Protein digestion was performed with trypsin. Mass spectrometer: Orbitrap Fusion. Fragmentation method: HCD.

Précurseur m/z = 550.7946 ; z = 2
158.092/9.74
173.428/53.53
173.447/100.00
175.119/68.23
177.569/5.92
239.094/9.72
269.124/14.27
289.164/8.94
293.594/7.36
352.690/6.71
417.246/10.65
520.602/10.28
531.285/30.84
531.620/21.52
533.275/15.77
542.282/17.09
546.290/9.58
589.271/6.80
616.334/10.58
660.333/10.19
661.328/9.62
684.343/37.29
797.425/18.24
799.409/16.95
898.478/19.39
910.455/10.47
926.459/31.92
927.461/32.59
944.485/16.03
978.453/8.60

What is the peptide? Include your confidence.
GVQRNEIER, probability 0.99

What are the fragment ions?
[(175.119, "y1"), (684.343, "b6"), (927.461, "y7-NH3"), (926.459, "b8"), (898.478, "a8"), (797.425, "b7"), (542.282, "precursor-NH3++"), (799.409, "y6-NH3"), (944.485, "y7"), (417.246, "y3"), (660.333, "y5"), (158.092, "y1-NH3"), (546.290, "y4")]

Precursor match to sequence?
Calculated m/z 550.7940 implies an error of +1.1 ppm.

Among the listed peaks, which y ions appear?
y1, y3, y4, y5 and y7.

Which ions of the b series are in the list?
b6, b7 and b8.

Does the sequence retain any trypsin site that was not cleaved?
The missed-cleavage count is 1, with no cut after R4.